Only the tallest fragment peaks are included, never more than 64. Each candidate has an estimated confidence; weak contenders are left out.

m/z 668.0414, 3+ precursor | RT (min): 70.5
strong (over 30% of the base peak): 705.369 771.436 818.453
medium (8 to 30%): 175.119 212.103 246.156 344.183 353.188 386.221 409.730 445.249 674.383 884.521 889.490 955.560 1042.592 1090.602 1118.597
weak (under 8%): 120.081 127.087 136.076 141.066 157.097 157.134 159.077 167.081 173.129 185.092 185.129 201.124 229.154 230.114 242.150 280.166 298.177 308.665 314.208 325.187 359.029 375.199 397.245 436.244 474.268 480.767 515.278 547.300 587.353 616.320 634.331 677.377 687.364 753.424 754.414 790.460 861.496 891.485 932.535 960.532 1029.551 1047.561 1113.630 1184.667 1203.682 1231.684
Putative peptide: RFATASALAASALPSLVEAR
Certainty: 0.99
Could also be: none
Mods: none | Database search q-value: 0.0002 | Protein match: Ras2 (PTSG_04610, F2U7X6) | Protein's organism: Salpingoeca rosetta
Annotation:
120.081	immonium F
141.066	AS-H2O internal
157.097	PS-CO internal
157.134	AL-CO internal
159.077	AS internal
167.081	PS-H2O internal
173.129	SL-CO internal
175.119	y1
185.092	PS internal
185.129	AL internal
201.124	SL internal
212.103	ASA-H2O internal
230.114	ASA internal
246.156	y2
280.166	LPS-H2O internal
298.177	LPS internal
308.665	b6-H2O++
344.183	b7-H2O++
353.188	b7++
375.199	y3
386.221	y7++
397.245	PSLV internal
409.730	b8++
436.244	b9-H2O++
445.249	b9++
474.268	y4
480.767	b10++
515.278	b11-H2O++
547.300	b5
587.353	y5
616.320	b6-H2O
634.331	b6
674.383	y6
677.377	a7
687.364	b7-H2O
705.369	b7
753.424	y7-H2O
754.414	y7-NH3
771.436	y7
790.460	a8
818.453	b8
861.496	a9
884.521	y8
889.490	b9
932.535	a10
955.560	y9
960.532	b10
1029.551	b11-H2O
1042.592	y10
1047.561	b11
1090.602	a12
1113.630	y11
1118.597	b12
1184.667	y12
1203.682	a13
1231.684	b13

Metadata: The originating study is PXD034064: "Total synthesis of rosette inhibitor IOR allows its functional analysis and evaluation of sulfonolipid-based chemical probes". Digested with trypsin.